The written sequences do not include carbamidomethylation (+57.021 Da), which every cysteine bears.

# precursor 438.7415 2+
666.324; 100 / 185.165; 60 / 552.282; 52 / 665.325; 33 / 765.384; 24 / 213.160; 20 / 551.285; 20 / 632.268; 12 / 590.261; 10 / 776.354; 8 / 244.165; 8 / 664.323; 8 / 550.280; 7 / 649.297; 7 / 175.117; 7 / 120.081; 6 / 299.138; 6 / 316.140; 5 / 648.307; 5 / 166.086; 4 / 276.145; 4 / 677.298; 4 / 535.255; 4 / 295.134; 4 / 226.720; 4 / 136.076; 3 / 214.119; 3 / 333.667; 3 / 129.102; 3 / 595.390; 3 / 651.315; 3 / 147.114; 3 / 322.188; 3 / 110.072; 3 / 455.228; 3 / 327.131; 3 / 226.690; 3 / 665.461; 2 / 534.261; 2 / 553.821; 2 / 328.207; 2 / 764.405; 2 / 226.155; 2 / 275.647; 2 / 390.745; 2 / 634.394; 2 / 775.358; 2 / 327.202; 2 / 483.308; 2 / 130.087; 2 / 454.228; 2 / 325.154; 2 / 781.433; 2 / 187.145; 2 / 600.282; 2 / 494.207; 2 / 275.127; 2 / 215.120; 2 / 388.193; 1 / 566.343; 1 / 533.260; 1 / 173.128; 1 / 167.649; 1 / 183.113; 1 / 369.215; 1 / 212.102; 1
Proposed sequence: LVNPMFR
Match confidence: 75%
Competing matches: anything else [25%]
Neutral mass: 875.468 Da
Peak annotations:
185.17	a2
213.16	b2
664.32	y5
550.28	y4
175.12	y1
120.08	Imm-F
322.19	y2
327.20	b3

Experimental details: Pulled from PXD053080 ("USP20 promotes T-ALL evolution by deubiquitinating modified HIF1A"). Sample: Homo sapiens. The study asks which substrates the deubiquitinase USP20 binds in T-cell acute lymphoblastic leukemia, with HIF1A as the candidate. Conditions of this sample: material: cell lysate immunoprecipitate; genotype: USP20-Flag overexpression; treatment: anti-Flag (USP20-Flag) pull-down. Proteins were digested with trypsin. Measurements were performed with Orbitrap Exploris 480 as the instrument. Fragment m/z values are singly charged equivalents where a charge could be assigned, and as recorded otherwise.